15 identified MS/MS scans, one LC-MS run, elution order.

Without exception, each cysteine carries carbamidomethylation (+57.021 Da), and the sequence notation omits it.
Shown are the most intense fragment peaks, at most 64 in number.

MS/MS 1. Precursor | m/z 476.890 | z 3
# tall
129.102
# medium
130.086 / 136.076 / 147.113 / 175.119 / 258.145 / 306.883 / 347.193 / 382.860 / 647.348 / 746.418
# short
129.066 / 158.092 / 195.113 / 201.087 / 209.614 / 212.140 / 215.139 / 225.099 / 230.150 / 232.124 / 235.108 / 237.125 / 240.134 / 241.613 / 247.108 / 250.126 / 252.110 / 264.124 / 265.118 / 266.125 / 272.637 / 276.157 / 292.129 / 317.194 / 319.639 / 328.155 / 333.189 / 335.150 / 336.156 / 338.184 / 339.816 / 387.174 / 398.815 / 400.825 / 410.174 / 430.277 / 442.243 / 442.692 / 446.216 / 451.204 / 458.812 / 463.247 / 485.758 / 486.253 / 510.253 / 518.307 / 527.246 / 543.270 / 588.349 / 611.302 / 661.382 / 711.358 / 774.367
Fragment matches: 147.11 -> y1 | 276.16 -> y2 | 347.19 -> y3 | 510.25 -> y4 | 611.30 -> y5 | 774.37 -> y6 | 527.25 -> b4 | 264.12 -> b4 2+ | 328.16 -> b5 2+ | 129.10 -> y1-H2O | 130.09 -> y1-NH3 | 258.15 -> y2-H2O | 212.14 -> b2-CH4SO | 319.64 -> b5-NH3 2+ | 451.20 -> b7-H2O 2+ | 336.16 -> internal-TYA | 136.08 -> imm(Y)
First choice: KM[Oxidation]NHQYTYAEK
Match confidence: confident
Close rivals: none
Mods: oxidation on M2
Formula: C62H93N17O20S
Theoretical neutral mass: 1427.6503 Da
Organism: Treponema denticola
Order taken from the database: K1-H4

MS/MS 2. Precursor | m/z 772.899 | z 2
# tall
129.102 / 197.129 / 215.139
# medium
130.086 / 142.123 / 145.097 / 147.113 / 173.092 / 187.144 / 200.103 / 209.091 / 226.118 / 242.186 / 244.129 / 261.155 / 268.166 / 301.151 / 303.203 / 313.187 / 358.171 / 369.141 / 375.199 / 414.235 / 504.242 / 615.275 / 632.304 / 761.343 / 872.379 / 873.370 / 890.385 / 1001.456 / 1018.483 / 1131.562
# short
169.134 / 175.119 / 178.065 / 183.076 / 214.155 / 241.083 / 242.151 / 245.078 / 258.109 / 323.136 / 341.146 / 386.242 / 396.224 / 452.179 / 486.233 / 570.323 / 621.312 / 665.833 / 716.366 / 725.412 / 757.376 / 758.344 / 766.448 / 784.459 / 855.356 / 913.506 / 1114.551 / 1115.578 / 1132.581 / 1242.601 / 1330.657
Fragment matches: 147.11 -> y1 | 261.16 -> y2 | 375.20 -> y3 | 504.24 -> y4 | 632.30 -> y5 | 761.34 -> y6 | 890.39 -> y7 | 1018.48 -> y8 | 1131.56 -> y9 | 1330.66 -> y11 | 665.83 -> y11 2+ | 716.37 -> y12 2+ | 215.14 -> b2 | 414.24 -> b4 | 784.46 -> b7 | 913.51 -> b8 | 129.10 -> y1-H2O | 130.09 -> y1-NH3 | 244.13 -> y2-NH3 | 358.17 -> y3-NH3 | 486.23 -> y4-H2O | 615.28 -> y5-NH3 | 872.38 -> y7-H2O | 1001.46 -> y8-NH3 | 1114.55 -> y9-NH3 | 1242.60 -> y10-NH3 | 621.31 -> y10-H2O 2+ | 197.13 -> b2-H2O | 268.17 -> b3-H2O | 396.22 -> b4-H2O | 766.45 -> b7-H2O | 187.14 -> a2 | 386.24 -> a4 | 145.10 -> internal-TA-CO | 173.09 -> internal-TA | 200.10 -> internal-AQ | 214.16 -> internal-QL-CO | 242.15 -> internal-QL | 242.19 -> internal-LK | 258.11 -> internal-EQ | 301.15 -> internal-TAQ | 313.19 -> internal-AQL
First choice: ITAQLKEEQENNK
Match confidence: confident
Close rivals: none
Mods: none
Formula: C64H109N19O25
Theoretical neutral mass: 1543.7842 Da
Organism: Treponema denticola
Order taken from the database: A3-Q4

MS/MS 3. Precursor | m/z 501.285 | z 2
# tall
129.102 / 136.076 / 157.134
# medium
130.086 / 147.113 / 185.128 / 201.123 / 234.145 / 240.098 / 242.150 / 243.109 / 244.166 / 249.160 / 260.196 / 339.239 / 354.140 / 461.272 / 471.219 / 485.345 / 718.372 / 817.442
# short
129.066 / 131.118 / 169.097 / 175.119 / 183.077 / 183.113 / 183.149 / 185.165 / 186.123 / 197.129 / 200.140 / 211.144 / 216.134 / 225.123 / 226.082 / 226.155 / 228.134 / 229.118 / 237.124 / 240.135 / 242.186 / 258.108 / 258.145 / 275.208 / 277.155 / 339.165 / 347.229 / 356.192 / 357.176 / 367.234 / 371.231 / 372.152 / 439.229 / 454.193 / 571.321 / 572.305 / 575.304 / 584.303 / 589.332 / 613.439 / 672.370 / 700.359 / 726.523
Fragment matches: 147.11 -> y1 | 234.15 -> y2 | 347.23 -> y3 | 461.27 -> y4 | 589.33 -> y5 | 718.37 -> y6 | 817.44 -> y7 | 185.13 -> b2 | 129.10 -> y1-H2O | 130.09 -> y1-NH3 | 216.13 -> y2-H2O | 571.32 -> y5-H2O | 572.31 -> y5-NH3 | 700.36 -> y6-H2O | 157.13 -> a2 | 339.17 -> internal-VEQ-H2O | 354.14 -> internal-EQN-H2O | 356.19 -> internal-QNI | 357.18 -> internal-VEQ | 372.15 -> internal-EQN | 471.22 -> internal-VEQN
First choice: AIVEQNISK
Match confidence: confident
Close rivals: none
Mods: none
Formula: C43H76N12O15
Theoretical neutral mass: 1000.5553 Da
Organism: Treponema denticola
Order taken from the database: A1-I2

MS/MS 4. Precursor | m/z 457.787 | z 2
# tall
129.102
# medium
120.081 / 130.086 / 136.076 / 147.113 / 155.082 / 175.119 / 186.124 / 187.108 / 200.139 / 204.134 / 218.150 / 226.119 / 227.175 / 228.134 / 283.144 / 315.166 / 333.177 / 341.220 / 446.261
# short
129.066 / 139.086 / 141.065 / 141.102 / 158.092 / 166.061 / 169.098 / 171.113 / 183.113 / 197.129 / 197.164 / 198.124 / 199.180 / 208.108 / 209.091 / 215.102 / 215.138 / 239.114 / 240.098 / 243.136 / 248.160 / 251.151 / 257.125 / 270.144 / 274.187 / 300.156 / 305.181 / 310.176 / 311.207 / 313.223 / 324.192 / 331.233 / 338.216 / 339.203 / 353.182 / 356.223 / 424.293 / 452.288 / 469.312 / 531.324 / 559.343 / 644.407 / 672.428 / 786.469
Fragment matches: 147.11 -> y1 | 204.13 -> y2 | 333.18 -> y3 | 446.26 -> y4 | 559.34 -> y5 | 672.43 -> y6 | 786.47 -> y7 | 469.31 -> b4 | 129.10 -> y1-H2O | 130.09 -> y1-NH3 | 186.12 -> y2-H2O | 187.11 -> y2-NH3 | 315.17 -> y3-H2O | 226.12 -> b2-NH3 | 338.22 -> b3-H2O | 339.20 -> b3-NH3 | 452.29 -> b4-NH3 | 300.16 -> internal-LEG | 341.22 -> internal-NLL
First choice: KNLLLEGK
Match confidence: confident
Close rivals: none
Mods: none
Formula: C41H75N11O12
Theoretical neutral mass: 913.5597 Da
Organism: Treponema denticola
Order taken from the database: none

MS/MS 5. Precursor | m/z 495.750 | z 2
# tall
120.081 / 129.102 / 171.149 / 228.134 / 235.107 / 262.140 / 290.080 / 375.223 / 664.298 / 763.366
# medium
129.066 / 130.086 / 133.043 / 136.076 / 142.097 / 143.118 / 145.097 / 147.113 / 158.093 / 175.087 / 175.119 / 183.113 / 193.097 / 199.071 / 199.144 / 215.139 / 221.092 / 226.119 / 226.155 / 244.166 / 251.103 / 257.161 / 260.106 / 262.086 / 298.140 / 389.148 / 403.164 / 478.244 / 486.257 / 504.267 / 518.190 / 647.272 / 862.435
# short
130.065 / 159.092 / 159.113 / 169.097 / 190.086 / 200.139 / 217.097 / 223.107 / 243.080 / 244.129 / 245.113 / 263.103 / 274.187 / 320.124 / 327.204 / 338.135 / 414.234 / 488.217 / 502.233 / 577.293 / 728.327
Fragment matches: 147.11 -> y1 | 262.14 -> y2 | 375.22 -> y3 | 504.27 -> y4 | 664.30 -> y5 | 763.37 -> y6 | 862.44 -> y7 | 129.07 -> b2 | 228.13 -> b3 | 327.20 -> b4 | 129.10 -> y1-H2O | 130.09 -> y1-NH3 | 244.13 -> y2-H2O | 245.11 -> y2-NH3 | 486.26 -> y4-H2O | 647.27 -> y5-NH3 | 200.14 -> a3 | 389.15 -> internal-VCE | 403.16 -> internal-CEL | 488.22 -> internal-VVCE | 502.23 -> internal-VCEL | 518.19 -> internal-CELD | 133.04 -> imm(C(cam))
First choice: GAVVCELDK
Match confidence: confident
Close rivals: none
Mods: only the fixed ones
Formula: C41H71N11O15S
Theoretical neutral mass: 989.4852 Da
Organism: Treponema denticola
Order taken from the database: G1-A2

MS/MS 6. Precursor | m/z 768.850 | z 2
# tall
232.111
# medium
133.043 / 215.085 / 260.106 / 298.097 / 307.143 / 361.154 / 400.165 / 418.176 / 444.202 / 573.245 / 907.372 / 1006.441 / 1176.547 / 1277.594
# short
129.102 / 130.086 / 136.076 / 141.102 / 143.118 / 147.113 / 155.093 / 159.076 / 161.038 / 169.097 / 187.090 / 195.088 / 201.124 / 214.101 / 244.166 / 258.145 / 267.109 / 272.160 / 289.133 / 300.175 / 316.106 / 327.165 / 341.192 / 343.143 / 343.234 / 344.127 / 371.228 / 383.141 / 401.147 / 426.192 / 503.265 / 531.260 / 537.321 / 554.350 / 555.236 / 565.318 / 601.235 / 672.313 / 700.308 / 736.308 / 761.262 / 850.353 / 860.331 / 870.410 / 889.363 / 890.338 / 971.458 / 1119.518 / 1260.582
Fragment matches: 147.11 -> y1 | 307.14 -> y2 | 444.20 -> y3 | 573.25 -> y4 | 736.31 -> y5 | 850.35 -> y6 | 907.37 -> y7 | 1006.44 -> y8 | 1119.52 -> y9 | 1176.55 -> y10 | 1277.59 -> y11 | 260.11 -> b2 | 361.15 -> b3 | 418.18 -> b4 | 531.26 -> b5 | 129.10 -> y1-H2O | 130.09 -> y1-NH3 | 289.13 -> y2-H2O | 426.19 -> y3-H2O | 555.24 -> y4-H2O | 889.36 -> y7-H2O | 890.34 -> y7-NH3 | 343.14 -> b3-H2O | 400.17 -> b4-H2O | 133.04 -> a1 | 232.11 -> a2 | 503.27 -> a5 | 159.08 -> internal-TG | 201.12 -> internal-VT | 258.15 -> internal-VTG | 267.11 -> internal-EH | 272.16 -> internal-TGI | 298.10 -> internal-HC | 371.23 -> internal-VTGI | 136.08 -> imm(Y)
First choice: CVTGIVGNYEHCK
Match confidence: confident
Close rivals: none
Mods: only the fixed ones
Formula: C64H101N19O21S2
Theoretical neutral mass: 1535.6861 Da
Organism: Treponema denticola
Order taken from the database: C1-V2

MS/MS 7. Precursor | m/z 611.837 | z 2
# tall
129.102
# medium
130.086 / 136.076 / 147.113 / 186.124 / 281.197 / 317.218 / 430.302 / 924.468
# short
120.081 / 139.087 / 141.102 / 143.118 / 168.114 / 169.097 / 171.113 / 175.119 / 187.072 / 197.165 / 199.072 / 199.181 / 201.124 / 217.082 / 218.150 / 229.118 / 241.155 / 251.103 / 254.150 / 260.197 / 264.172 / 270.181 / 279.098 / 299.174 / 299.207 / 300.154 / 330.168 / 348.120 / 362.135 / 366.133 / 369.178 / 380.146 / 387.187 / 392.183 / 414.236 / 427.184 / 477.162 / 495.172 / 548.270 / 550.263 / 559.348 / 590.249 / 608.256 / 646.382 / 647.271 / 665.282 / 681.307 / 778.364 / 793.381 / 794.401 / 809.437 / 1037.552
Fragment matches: 147.11 -> y1 | 260.20 -> y2 | 317.22 -> y3 | 430.30 -> y4 | 559.35 -> y5 | 646.38 -> y6 | 809.44 -> y7 | 924.47 -> y8 | 1037.55 -> y9 | 186.12 -> b2 | 299.21 -> b3 | 414.24 -> b4 | 129.10 -> y1-H2O | 130.09 -> y1-NH3 | 168.11 -> b2-H2O | 169.10 -> b2-NH3 | 281.20 -> b3-H2O | 143.12 -> internal-IG-CO | 171.11 -> internal-IG | 199.07 -> internal-SE-H2O | 201.12 -> internal-LD-CO | 217.08 -> internal-SE | 229.12 -> internal-LD | 251.10 -> internal-YS | 279.10 -> internal-DY | 300.15 -> internal-EIG | 330.17 -> internal-SEI | 348.12 -> internal-DYS-H2O | 362.14 -> internal-YSE-H2O | 366.13 -> internal-DYS | 380.15 -> internal-YSE | 387.19 -> internal-SEIG | 392.18 -> internal-LDY | 495.17 -> internal-DYSE | 136.08 -> imm(Y)
First choice: GKLDYSEIGIK
Match confidence: confident
Close rivals: none
Mods: none
Formula: C55H91N13O18
Theoretical neutral mass: 1221.6605 Da
Organism: Treponema denticola
Order taken from the database: G1-K2

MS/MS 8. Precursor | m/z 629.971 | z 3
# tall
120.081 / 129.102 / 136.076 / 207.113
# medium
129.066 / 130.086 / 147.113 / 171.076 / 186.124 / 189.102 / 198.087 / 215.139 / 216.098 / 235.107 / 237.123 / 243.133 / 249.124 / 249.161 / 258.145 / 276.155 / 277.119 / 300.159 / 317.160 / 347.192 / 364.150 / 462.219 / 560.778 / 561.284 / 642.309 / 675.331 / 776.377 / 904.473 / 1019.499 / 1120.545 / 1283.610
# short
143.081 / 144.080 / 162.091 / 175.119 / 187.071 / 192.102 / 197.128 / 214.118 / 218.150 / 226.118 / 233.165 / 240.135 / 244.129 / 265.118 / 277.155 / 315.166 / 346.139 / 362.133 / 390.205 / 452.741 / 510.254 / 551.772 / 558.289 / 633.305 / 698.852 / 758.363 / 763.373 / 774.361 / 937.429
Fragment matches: 147.11 -> y1 | 276.16 -> y2 | 347.19 -> y3 | 462.22 -> y4 | 561.28 -> y5 | 675.33 -> y6 | 776.38 -> y7 | 904.47 -> y8 | 452.74 -> y8 2+ | 1019.50 -> y9 | 510.25 -> y9 2+ | 1120.55 -> y10 | 560.78 -> y10 2+ | 1283.61 -> y11 | 642.31 -> y11 2+ | 698.85 -> y12 2+ | 763.37 -> y13 2+ | 129.07 -> b2 | 216.10 -> b3 | 129.10 -> y1-H2O | 130.09 -> y1-NH3 | 258.15 -> y2-H2O | 758.36 -> y7-H2O | 551.77 -> y10-H2O 2+ | 633.31 -> y11-H2O 2+ | 198.09 -> b3-H2O | 186.12 -> internal-NV-CO | 187.07 -> internal-DA | 207.11 -> internal-SF-CO | 214.12 -> internal-NV | 215.14 -> internal-EI-CO | 235.11 -> internal-SF | 237.12 -> internal-YT-CO | 243.13 -> internal-EI | 244.13 -> internal-DK | 249.12 -> internal-FE-CO | 249.16 -> internal-IY-CO | 265.12 -> internal-YT | 277.12 -> internal-FE | 277.16 -> internal-IY | 315.17 -> internal-TNV | 346.14 -> internal-SFE-H2O | 364.15 -> internal-SFE | 390.21 -> internal-FEI | 120.08 -> imm(F) | 136.08 -> imm(Y)
First choice: GASFEIYTDKTNVDAEK
Match confidence: confident
Close rivals: none
Mods: none
Formula: C82H126N20O31
Theoretical neutral mass: 1886.8898 Da
Organism: Treponema denticola
Order taken from the database: G1-A2

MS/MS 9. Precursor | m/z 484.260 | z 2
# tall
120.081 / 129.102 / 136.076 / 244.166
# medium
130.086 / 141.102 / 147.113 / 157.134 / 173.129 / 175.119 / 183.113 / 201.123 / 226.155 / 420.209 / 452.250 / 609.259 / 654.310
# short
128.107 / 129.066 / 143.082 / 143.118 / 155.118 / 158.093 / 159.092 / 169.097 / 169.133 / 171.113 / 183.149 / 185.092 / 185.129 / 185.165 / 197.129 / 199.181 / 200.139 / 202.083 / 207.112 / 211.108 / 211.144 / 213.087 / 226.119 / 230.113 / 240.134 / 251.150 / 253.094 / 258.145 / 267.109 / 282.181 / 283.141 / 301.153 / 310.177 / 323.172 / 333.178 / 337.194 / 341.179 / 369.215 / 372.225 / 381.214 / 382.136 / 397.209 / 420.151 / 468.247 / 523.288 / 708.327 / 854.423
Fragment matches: 147.11 -> y1 | 333.18 -> y3 | 420.21 -> y4 | 654.31 -> y6 | 854.42 -> y8 | 201.12 -> b2 | 129.10 -> y1-H2O | 130.09 -> y1-NH3 | 258.15 -> y2-H2O | 183.11 -> b2-H2O | 173.13 -> a2 | 120.08 -> imm(F)
First choice: ISISFSGEK
Match confidence: confident
Close rivals: none
Mods: none
Formula: C43H70N10O15
Theoretical neutral mass: 966.5022 Da
Organism: Treponema denticola
Order taken from the database: S4-F5, G7-E8

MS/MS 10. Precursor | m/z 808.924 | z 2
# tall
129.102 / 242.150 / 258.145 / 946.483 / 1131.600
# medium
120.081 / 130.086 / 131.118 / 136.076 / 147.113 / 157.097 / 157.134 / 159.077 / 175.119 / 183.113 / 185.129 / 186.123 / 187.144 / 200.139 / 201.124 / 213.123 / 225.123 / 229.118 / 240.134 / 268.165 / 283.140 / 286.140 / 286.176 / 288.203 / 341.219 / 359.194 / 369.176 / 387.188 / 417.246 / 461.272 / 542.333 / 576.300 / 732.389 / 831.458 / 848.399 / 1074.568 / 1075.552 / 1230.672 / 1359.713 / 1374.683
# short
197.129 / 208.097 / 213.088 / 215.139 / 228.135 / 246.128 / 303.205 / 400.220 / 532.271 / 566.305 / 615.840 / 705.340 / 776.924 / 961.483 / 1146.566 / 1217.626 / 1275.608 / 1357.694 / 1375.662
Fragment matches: 175.12 -> y1 | 288.20 -> y2 | 417.25 -> y3 | 532.27 -> y4 | 732.39 -> y6 | 831.46 -> y7 | 946.48 -> y8 | 1131.60 -> y10 | 566.31 -> y10 2+ | 1230.67 -> y11 | 615.84 -> y11 2+ | 1359.71 -> y12 | 159.08 -> b2 | 258.15 -> b3 | 387.19 -> b4 | 400.22 -> y3-NH3 | 240.13 -> b3-H2O | 369.18 -> b4-H2O | 359.19 -> a4 | 129.10 -> internal-GV-CO | 157.10 -> internal-GV | 183.11 -> internal-SL-H2O | 186.12 -> internal-GK | 201.12 -> internal-SL | 229.12 -> internal-VE | 286.14 -> internal-GVE
First choice: TGVEVGKDVSLDELR
Match confidence: fairly confident
Close rivals: none
Mods: none
Formula: C68H117N19O26
Theoretical neutral mass: 1615.8417 Da
Organism: Treponema denticola
Order taken from the database: T1-G2, G6-K7, S10-L11

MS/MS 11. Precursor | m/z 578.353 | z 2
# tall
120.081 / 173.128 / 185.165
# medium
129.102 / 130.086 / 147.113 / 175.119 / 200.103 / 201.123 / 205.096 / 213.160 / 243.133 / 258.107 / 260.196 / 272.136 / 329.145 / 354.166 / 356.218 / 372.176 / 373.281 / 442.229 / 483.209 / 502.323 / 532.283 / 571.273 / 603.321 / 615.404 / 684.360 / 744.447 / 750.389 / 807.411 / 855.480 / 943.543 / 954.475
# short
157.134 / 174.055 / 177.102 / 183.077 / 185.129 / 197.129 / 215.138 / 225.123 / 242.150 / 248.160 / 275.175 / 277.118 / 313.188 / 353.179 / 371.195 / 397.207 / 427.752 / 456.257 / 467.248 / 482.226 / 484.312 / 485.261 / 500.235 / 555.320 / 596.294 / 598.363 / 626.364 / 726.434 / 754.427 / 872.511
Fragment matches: 147.11 -> y1 | 260.20 -> y2 | 373.28 -> y3 | 502.32 -> y4 | 615.40 -> y5 | 744.45 -> y6 | 872.51 -> y7 | 943.54 -> y8 | 213.16 -> b2 | 129.10 -> y1-H2O | 130.09 -> y1-NH3 | 484.31 -> y4-H2O | 726.43 -> y6-H2O | 855.48 -> y7-NH3 | 427.75 -> y7-H2O 2+ | 185.17 -> a2 | 313.19 -> internal-LAQ | 329.15 -> internal-AQE | 353.18 -> internal-QEI-H2O | 354.17 -> internal-EIE-H2O | 356.22 -> internal-IEL | 371.20 -> internal-QEI | 372.18 -> internal-EIE | 442.23 -> internal-LAQE | 485.26 -> internal-EIEL | 500.24 -> internal-QEIE
First choice: VLAQEIELIK
Match confidence: confident
Close rivals: none
Mods: none
Formula: C53H94N12O16
Theoretical neutral mass: 1154.6911 Da
Organism: Treponema denticola
Order taken from the database: V1-L2

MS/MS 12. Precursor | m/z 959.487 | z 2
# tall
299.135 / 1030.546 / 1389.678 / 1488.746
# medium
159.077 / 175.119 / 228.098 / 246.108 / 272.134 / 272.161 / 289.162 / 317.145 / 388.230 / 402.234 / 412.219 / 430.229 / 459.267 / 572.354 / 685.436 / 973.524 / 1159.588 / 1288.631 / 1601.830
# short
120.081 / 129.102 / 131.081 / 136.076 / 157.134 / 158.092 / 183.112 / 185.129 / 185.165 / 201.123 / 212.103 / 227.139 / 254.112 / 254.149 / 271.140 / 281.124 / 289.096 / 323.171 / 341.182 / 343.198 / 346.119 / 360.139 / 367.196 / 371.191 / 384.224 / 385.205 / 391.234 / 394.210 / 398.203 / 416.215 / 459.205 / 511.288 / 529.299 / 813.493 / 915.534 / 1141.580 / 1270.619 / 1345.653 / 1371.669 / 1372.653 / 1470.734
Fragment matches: 175.12 -> y1 | 289.16 -> y2 | 388.23 -> y3 | 459.27 -> y4 | 572.35 -> y5 | 685.44 -> y6 | 813.49 -> y7 | 973.52 -> y8 | 1030.55 -> y9 | 1159.59 -> y10 | 1288.63 -> y11 | 1389.68 -> y12 | 1488.75 -> y13 | 1601.83 -> y14 | 159.08 -> b2 | 246.11 -> b3 | 317.15 -> b4 | 430.23 -> b5 | 529.30 -> b6 | 158.09 -> y1-NH3 | 272.13 -> y2-NH3 | 1141.58 -> y10-H2O | 1270.62 -> y11-H2O | 1371.67 -> y12-H2O | 1372.65 -> y12-NH3 | 1470.73 -> y13-H2O | 228.10 -> b3-H2O | 299.14 -> b4-H2O | 412.22 -> b5-H2O | 511.29 -> b6-H2O | 131.08 -> a2 | 402.23 -> a5 | 157.13 -> internal-AI-CO | 183.11 -> internal-VT-H2O | 185.13 -> internal-AI | 201.12 -> internal-VT | 254.15 -> internal-SAI-H2O | 272.16 -> internal-SAI | 289.10 -> internal-CQ | 343.20 -> internal-ASAI | 346.12 -> internal-GCQ | 360.14 -> internal-TEE | 459.21 -> internal-VTEE
First choice: SASAIVTEEGCQLLAVNR
Match confidence: confident
Close rivals: none
Mods: only the fixed ones
Formula: C79H136N24O29S
Theoretical neutral mass: 1916.9626 Da
Organism: Treponema denticola
Order taken from the database: S1-A2

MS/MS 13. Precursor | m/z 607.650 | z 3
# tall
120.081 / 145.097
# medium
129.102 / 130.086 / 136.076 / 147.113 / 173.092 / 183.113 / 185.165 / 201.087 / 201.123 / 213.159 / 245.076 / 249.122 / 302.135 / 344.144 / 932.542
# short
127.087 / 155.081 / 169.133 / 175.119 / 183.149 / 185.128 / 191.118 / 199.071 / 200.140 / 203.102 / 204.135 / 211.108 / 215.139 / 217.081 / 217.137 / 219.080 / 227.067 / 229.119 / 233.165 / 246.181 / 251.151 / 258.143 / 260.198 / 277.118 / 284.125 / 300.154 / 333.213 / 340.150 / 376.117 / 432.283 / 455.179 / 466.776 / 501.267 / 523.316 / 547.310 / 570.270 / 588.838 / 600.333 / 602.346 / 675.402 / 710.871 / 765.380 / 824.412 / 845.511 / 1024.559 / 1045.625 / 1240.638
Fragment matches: 147.11 -> y1 | 246.18 -> y2 | 333.21 -> y3 | 432.28 -> y4 | 547.31 -> y5 | 675.40 -> y6 | 845.51 -> y8 | 932.54 -> y9 | 466.78 -> y9 2+ | 1045.63 -> y10 | 523.32 -> y10 2+ | 588.84 -> y11 2+ | 710.87 -> y13 2+ | 173.09 -> b2 | 302.14 -> b3 | 129.10 -> y1-H2O | 130.09 -> y1-NH3 | 155.08 -> b2-H2O | 284.13 -> b3-H2O | 145.10 -> a2 | 258.14 -> internal-LSG | 300.15 -> internal-AEV | 344.14 -> internal-VED | 376.12 -> internal-EDM
First choice: TAEVEDMLSGIKDVSVK
Match confidence: confident
Close rivals: none
Mods: none
Formula: C77H133N19O29S
Theoretical neutral mass: 1819.9237 Da
Organism: Treponema denticola
Order taken from the database: T1-A2, E5-D6, G10-I11

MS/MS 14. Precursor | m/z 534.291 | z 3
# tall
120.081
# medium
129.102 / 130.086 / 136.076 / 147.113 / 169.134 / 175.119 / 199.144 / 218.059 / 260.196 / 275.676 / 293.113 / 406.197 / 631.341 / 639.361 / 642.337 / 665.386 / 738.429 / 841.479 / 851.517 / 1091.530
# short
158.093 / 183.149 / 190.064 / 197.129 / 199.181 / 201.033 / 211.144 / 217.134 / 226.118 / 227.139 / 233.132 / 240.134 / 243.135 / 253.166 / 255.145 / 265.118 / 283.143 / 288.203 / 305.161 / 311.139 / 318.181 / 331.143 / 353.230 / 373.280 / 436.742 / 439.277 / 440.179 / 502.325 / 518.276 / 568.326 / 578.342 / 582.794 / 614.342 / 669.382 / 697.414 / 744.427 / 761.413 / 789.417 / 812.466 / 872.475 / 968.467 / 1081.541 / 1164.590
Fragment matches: 147.11 -> y1 | 260.20 -> y2 | 373.28 -> y3 | 502.33 -> y4 | 665.39 -> y5 | 812.47 -> y6 | 642.34 -> b5 | 789.42 -> b6 | 129.10 -> y1-H2O | 130.09 -> y1-NH3 | 197.13 -> b2-CH4SO | 353.23 -> b3-CH4SO | 578.34 -> b5-CH4SO | 872.48 -> b7-CH4SO | 1081.54 -> b8-H2O | 1164.59 -> b9-CH4SO | 233.13 -> a2 | 614.34 -> a5 | 761.41 -> a6 | 406.20 -> internal-YEL | 440.18 -> internal-FYE | 120.08 -> imm(F) | 136.08 -> imm(Y)
First choice: M[Oxidation]IRPQFFYELLK
Match confidence: confident
Close rivals: none
Mods: oxidation on M1
Formula: C77H117N17O18S
Theoretical neutral mass: 1599.8483 Da
Organism: Treponema denticola
Order taken from the database: M1-Q5

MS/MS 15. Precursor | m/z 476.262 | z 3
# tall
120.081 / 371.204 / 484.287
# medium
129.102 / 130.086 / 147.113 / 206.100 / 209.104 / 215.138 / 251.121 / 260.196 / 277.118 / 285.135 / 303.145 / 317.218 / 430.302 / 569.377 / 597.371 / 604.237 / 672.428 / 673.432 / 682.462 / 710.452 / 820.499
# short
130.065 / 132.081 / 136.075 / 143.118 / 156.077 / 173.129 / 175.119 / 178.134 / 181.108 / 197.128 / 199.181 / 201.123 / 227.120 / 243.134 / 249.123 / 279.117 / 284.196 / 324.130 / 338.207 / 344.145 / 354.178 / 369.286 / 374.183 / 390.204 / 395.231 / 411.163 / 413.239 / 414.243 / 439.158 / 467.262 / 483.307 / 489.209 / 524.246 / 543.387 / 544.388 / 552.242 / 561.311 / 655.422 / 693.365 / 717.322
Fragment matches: 303.15 -> y2 | 374.18 -> y3 | 489.21 -> y4 | 604.24 -> y5 | 717.32 -> y6 | 371.20 -> b3 | 484.29 -> b4 | 597.37 -> b5 | 710.45 -> b6 | 285.14 -> y2-H2O | 120.08 -> b2-NH3 2+ | 354.18 -> b3-NH3 | 467.26 -> b4-NH3 | 569.38 -> a5 | 682.46 -> a6 | 324.13 -> internal-DAH | 344.15 -> internal-LDD | 439.16 -> internal-DDAH
First choice: RVDIIILDDAHF
Match confidence: confident
Close rivals: none
Mods: none
Formula: C65H103N17O19
Theoretical neutral mass: 1425.7616 Da
Organism: Treponema denticola
Order taken from the database: R1-D3, H11-F12
Probable second peptide in the scan: MFEILGIK, 2+, precursor 475.77. Ions: 147.11 -> y1 | 260.20 -> y2 | 279.12 -> b2 | 317.22 -> y3 | 430.30 -> y4 | 543.39 -> y5 | 672.43 -> y6

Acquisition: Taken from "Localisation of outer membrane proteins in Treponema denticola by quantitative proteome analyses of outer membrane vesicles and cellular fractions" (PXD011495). This sample is of Treponema denticola ATCC 35405 origin. Label-free proteomics of Treponema denticola outer membrane vesicles and cellular fractions to localise outer membrane proteins and lipoproteins. Whole cell samples are compared with other fractions across replicates. Conditions of this sample: strain: ATCC 35405. The proteins were cleaved with trypsin. Mass spectrometer used: Q Exactive.